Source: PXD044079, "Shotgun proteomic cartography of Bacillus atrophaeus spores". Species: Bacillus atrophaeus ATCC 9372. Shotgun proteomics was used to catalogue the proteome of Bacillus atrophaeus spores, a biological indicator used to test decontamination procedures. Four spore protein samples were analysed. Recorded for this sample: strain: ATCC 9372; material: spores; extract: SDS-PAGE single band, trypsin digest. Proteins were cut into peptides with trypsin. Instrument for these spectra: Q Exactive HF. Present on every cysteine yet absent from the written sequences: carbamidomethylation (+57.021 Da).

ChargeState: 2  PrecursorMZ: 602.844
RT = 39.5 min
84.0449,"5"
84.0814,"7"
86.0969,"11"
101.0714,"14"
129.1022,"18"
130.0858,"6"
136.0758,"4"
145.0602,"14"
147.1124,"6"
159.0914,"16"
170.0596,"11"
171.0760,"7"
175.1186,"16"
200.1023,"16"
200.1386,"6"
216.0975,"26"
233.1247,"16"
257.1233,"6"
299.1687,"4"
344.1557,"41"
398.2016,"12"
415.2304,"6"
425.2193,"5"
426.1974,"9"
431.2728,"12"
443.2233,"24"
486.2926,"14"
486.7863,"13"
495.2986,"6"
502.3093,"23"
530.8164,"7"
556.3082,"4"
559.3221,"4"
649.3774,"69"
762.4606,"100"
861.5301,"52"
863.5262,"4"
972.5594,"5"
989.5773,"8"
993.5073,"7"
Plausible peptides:
* SGAQVIFAQKR	high
PTMs: none; Formula: C53H89N17O15; Theoretical neutral mass: 1203.6724 Da; Intensity explained: 78%; Backbone bonds with an ion: 9 of 10; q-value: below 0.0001; Protein match: Ribonuclease J (rnj, A0ABN3ZBL5); Residues: 352-362; Species: Bacillus atrophaeus; Observed mass: 1203.673 Da
Fragment assignments:
immonium Q-17 84.0449
immonium K-17 84.0814
immonium L/I 86.0969
immonium Q 101.0714
b2 145.0602
y1 175.1186
int. AQ 200.1023
b3 216.0975
int. GAQ 257.1233
int. AQV 299.1687
b4 344.1557
a5 415.2304
b5-17 426.1974
y3 431.2728
b5 443.2233
y8-17^2+ 486.7863
y8^2+ 495.2986
y4 502.3093
y9^2+ 530.8164
b6 556.3082
y10^2+ 559.3221
y5 649.3774
y6 762.4606
y7 861.5301
y8-17 972.5594